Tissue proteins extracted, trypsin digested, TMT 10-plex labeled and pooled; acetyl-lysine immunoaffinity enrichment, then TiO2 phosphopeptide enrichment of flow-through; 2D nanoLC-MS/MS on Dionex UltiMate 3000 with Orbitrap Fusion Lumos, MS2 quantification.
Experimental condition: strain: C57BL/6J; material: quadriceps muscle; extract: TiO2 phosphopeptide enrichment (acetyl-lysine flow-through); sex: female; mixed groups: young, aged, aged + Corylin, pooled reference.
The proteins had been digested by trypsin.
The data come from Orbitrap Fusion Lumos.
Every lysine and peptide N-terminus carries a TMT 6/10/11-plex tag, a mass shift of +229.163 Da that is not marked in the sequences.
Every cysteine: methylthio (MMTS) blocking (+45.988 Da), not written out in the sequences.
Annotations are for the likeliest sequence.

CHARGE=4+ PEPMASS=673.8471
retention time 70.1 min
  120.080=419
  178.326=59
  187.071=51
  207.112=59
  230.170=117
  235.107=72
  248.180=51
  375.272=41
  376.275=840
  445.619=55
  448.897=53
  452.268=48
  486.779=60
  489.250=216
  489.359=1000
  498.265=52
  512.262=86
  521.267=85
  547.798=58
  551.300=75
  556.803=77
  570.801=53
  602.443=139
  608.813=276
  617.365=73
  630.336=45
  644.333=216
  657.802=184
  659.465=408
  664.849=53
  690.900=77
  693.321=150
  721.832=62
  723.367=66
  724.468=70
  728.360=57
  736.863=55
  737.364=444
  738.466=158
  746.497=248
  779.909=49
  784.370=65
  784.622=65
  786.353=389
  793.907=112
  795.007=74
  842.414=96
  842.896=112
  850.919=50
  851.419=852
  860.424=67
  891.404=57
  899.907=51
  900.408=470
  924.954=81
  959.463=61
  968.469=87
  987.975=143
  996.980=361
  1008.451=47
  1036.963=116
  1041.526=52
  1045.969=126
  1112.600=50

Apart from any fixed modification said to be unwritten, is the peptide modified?
Yes, it carries phosphorylation on S6.

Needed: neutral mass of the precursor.
2691.359 Da, where the mass equals 4 times (m/z − 1.00728).

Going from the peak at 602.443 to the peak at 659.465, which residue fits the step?
It works out to 57.022, which fits glycine (G) (residue mass 57.021).

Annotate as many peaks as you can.
376.275 = y1, 489.359 = y2, 602.443 = y3, 659.465 = y4, 746.497 = y5, 489.250 = b3, 452.268 = b5++, 657.802 = b8++, 693.321 = b9++, 721.832 = b10++, 786.353 = b11++, 842.896 = b12++, 900.408 = b13++, 1045.969 = b16++, 486.779 = b6-H3PO4++, 551.300 = b7-H3PO4++, 608.813 = b8-H3PO4++, 644.333 = b9-H3PO4++, 737.364 = b11-H3PO4++, 793.907 = b12-H3PO4++, 851.419 = b13-H3PO4++, 891.404 = b13-H2O++, 924.954 = b14-H3PO4++, 968.469 = b15-H3PO4++, 1008.451 = b15-H2O++, 996.980 = b16-H3PO4++, 1036.963 = b16-H2O++, 187.071 = int(DA), 207.112 = int(FS-CO), 235.107 = int(FS), 120.080 = imm(F), 230.170 = cleaved tag

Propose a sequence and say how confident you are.
1. SGDGKS[+79.9663]EDAGELDFSGLLK | 0.98